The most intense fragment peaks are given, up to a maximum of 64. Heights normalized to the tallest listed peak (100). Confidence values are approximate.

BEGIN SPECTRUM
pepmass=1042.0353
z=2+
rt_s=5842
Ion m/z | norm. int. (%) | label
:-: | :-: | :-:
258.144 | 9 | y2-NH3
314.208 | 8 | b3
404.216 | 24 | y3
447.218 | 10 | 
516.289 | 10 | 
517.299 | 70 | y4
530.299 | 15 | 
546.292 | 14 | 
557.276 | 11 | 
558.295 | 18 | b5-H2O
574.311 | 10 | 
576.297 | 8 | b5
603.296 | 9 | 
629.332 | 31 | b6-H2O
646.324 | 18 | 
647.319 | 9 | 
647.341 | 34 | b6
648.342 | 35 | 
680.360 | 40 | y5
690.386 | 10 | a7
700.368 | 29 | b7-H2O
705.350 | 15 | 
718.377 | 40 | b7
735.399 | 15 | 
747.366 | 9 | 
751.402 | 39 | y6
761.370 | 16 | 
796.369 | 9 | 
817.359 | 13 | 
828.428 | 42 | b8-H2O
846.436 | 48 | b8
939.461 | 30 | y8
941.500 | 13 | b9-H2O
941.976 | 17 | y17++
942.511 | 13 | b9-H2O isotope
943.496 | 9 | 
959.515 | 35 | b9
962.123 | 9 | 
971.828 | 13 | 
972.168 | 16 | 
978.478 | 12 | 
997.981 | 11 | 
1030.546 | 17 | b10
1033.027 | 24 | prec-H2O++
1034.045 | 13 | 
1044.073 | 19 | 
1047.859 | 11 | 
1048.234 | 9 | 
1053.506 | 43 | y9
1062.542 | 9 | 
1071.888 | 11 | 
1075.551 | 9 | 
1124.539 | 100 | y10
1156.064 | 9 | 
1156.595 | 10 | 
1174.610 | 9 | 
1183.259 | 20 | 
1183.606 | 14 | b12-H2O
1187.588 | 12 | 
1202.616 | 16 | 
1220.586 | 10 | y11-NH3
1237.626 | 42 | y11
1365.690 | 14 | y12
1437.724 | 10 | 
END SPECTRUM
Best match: TVLDFAAQIANGMAYLEQK (99%)
Molecular formula: C93H147N23O29S; Precursor error: +5.0 ppm; Matched intensity: 64%; Bonds covered: 13 of 18; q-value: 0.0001; Order taken from the database: T1-V2, D4-F5, G12-M13, E17-K19

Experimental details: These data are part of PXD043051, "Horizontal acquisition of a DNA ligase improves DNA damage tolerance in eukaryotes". The sample was prepared from Adineta vaga. The sample: material: whole animal soluble protein extract. Cleaved with trypsin. The experiment used timsTOF Pro as its mass spectrometer.